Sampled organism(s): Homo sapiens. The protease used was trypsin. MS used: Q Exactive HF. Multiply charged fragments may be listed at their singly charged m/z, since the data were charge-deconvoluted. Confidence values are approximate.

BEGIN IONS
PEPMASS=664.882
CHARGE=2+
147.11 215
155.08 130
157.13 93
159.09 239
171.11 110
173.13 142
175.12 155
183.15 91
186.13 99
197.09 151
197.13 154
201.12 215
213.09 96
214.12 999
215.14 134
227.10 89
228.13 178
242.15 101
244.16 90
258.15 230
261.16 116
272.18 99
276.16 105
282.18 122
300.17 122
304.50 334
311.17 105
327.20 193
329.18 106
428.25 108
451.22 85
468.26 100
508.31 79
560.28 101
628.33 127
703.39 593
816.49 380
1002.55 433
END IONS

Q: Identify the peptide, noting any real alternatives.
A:
1. VNIWLGLSAVEK (confidence 99%)

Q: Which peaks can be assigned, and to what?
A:
y1+	147.11
y2+	276.16
y7+	703.39
y8+	816.49
y9+	1002.55
b2+	214.12
b3+	327.20
y2-H2O+	258.15
y4-H2O+	428.25
b2-NH3+	197.09
a2+	186.13
int(LG)	171.11
int(LS-CO)	173.13
int(LS)	201.12
int(NI)	228.13
int(GLSA)	329.18
imm(W)	159.09